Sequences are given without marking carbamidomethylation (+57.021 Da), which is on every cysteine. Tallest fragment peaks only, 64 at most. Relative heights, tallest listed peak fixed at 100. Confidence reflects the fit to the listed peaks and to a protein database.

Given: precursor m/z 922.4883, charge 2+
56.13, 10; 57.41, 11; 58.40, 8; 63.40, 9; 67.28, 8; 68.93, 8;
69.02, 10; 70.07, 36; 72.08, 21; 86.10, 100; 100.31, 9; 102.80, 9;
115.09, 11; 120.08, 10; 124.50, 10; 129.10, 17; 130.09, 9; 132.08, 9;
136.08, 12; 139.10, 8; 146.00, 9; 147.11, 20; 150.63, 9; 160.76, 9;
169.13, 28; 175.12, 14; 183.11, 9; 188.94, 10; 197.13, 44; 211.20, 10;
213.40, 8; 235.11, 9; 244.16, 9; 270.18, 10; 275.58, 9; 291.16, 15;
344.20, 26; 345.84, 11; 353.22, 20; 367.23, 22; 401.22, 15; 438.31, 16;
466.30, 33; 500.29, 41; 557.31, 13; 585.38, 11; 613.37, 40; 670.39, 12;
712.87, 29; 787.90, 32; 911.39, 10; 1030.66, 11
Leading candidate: VGIPVFGPSPAAAM(ox)LEGSK
How sure: fairly high, 90%
Mods: oxidation on M14 | Formula: C83H134N20O25S | Intensity explained: 58% | Bonds covered: 7 of 18 | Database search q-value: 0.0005 | Residues the ladder does not order: V1-I3, P8-E16, G17-S18
Explained peaks:
- imm P, 70.07
- imm V, 72.08
- imm L/I, 86.10
- imm F, 120.08
- a2+, 129.10
- y1-NH3+, 130.09
- y1+, 147.11
- int(PV-CO), 169.13
- int(PV), 197.13
- b3+, 270.18
- y3+, 291.16
- int(PVF), 344.20
- b4+, 367.23
- int(PVFG), 401.22
- a5+, 438.31
- b5+, 466.30
- a6+, 585.38
- b6+, 613.37
- b7+, 670.39
- y16++, 787.90

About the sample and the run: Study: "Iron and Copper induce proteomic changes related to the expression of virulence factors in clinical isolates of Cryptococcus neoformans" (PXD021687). Sample organism: Cryptococcus neoformans VNI. Recorded for this sample: strain: clinical isolate 2807 (VNI); material: cytoplasmic protein extract of yeast cells; medium: minimal medium. The peptides come from proteins digested with trypsin. The data come from Q Exactive HF.